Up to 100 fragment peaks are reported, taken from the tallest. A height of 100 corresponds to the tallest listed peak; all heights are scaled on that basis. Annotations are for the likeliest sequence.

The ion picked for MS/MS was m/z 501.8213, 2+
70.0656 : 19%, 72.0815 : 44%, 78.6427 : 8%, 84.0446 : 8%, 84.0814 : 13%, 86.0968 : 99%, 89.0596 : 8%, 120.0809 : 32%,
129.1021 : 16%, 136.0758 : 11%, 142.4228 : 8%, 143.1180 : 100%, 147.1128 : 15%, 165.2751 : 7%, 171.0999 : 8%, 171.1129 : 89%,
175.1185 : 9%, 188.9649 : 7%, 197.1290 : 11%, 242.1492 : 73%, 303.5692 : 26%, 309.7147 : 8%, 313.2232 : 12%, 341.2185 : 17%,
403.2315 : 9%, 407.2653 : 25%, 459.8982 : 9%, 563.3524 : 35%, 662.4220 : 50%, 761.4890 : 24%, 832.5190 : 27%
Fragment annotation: 147.11 y1, 407.27 y3, 563.35 y5, 662.42 y6, 761.49 y7, 832.52 y8, 171.11 b2, 242.15 b3, 341.22 b4, 129.10 y1-H2O, 143.12 a2, 313.22 a4, 403.23 internal VGVF, 72.08 imm. V, 84.08 imm. K-NH3, 86.10 imm. L/I, 120.08 imm. F
Peptide matches:
1. GLAVVGVFLK: very high, 98%
Modified residues: none
Molecular formula: C49H83N11O11
Calculated monoisotopic mass: 1001.6274 Da
Matched intensity: 82%

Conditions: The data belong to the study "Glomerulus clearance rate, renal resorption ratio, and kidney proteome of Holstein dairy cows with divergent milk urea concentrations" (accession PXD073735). Taxonomy: Bos taurus. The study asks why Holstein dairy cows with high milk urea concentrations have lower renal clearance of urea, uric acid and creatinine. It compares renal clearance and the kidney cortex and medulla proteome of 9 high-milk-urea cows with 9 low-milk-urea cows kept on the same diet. Proteins were digested with trypsin. Mass spectrometer: Q Exactive HF.